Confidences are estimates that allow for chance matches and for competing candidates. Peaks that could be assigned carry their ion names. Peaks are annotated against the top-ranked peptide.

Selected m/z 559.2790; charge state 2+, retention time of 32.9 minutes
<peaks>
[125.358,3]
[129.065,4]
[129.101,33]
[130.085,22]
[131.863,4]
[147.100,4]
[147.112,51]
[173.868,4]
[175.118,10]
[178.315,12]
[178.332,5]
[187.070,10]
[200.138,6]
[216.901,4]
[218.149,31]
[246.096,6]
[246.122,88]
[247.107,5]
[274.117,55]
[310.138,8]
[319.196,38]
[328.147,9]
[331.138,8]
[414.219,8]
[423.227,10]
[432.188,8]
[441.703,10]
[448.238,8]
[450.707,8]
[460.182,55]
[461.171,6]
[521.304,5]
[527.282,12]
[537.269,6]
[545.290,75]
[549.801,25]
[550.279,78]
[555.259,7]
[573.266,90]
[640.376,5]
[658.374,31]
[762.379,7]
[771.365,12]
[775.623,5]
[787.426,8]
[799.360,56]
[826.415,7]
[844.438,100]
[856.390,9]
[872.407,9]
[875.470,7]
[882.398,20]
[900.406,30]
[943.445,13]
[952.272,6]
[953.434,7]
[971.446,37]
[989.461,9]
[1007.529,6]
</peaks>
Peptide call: unidentified
Precursor neutral mass: 1116.543 Da

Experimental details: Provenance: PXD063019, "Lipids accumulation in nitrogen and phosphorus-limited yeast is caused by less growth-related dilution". Organisms in this study: Yarrowia lipolytica and Rhodotorula toruloides. Conditions of this sample: strain: IFO0880; material: cells; method: label-free data-dependent acquisition, Orbitrap Fusion Lumos. The protease used was trypsin. Precursor fragmentation: HCD.